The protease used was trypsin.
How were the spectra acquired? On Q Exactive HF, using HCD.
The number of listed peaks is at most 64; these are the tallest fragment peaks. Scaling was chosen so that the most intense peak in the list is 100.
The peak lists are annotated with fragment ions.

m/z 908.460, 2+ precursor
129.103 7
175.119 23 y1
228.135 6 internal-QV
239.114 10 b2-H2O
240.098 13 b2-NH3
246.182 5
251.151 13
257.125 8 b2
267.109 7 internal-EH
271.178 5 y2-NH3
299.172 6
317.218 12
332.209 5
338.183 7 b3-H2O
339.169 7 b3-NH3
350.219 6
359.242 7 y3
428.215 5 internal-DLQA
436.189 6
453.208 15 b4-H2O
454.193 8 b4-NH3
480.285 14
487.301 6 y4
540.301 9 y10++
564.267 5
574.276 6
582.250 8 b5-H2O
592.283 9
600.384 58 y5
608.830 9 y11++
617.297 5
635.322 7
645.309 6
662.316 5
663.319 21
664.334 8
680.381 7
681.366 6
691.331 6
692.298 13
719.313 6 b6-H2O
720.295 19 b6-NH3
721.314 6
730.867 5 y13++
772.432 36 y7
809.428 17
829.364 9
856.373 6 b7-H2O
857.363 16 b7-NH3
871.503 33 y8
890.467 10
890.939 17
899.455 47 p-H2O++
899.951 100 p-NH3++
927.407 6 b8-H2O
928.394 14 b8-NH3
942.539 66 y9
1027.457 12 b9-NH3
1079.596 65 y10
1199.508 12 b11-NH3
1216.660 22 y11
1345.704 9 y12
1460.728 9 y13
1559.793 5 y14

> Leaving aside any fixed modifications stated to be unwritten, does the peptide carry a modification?
None to report.

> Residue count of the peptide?
Residue count: 16.

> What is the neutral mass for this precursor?
Neutral mass: 1814.905 Da; formula: (m/z − 1.00728) × 2.

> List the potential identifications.
QQVDEHHAVGDLQALR (0.99)

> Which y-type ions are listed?
y1, y3, y4, y5, y7, y8, y9, y10, y11, y12, y13 and y14.